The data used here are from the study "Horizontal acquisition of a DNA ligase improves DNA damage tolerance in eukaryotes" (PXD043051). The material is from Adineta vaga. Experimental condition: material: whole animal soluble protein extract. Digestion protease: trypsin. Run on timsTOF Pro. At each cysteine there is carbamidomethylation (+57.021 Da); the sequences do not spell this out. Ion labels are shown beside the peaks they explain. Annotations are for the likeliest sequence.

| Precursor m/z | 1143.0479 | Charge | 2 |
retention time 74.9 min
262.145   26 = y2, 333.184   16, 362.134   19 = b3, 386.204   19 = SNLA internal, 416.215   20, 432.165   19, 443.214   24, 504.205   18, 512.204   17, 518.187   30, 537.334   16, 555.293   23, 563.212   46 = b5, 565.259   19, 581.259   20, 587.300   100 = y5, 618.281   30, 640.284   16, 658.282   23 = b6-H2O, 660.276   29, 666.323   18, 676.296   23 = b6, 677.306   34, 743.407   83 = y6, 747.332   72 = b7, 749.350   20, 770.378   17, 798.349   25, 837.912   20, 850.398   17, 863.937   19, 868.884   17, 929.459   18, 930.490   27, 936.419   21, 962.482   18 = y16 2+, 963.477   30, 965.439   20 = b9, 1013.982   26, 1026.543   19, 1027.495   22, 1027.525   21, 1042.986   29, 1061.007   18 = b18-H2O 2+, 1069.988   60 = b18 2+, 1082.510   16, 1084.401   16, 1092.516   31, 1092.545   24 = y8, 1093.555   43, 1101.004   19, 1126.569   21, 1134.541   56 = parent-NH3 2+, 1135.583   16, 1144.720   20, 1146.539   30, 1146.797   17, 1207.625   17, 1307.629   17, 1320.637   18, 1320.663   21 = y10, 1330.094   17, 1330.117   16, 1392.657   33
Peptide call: MTESNLAFADLYWRPEVDK
Estimated probability: 0.99
PTMs: none | Intensity explained: 38% | Observed mass: 2284.081 Da | Stretches of unproven order: M1-E3, S4-N5, F8-A9, D10-L11, Y12-W13, P15-V17